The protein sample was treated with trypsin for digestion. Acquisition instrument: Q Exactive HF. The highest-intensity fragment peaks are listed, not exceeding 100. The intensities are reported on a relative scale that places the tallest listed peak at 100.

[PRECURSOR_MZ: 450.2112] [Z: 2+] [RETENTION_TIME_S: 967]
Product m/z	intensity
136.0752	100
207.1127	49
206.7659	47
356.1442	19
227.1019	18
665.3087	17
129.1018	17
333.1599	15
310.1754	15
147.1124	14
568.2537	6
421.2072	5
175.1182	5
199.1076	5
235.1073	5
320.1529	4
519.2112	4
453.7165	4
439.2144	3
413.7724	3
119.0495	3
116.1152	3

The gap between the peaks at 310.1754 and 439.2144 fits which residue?
For a gap of 129.0390, the match is glutamate (E), with residue mass 129.0426.

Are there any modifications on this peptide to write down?
Nope.

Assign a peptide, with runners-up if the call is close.
YAPEEYK
Conf.: very strong, 99%

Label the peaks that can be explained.
y1-H2O = 129.1018, imm. Y = 136.0752, y1 = 147.1124, int(PE-CO) = 199.1076, a2 = 207.1127, int(PE) = 227.1019, b2 = 235.1073, y2 = 310.1754, y5++ = 333.1599, int(PEE) = 356.1442, y3-H2O = 421.2072, y3 = 439.2144, int(PEEY) = 519.2112, y5 = 665.3087

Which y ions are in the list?
y1, y2, y3 and y5.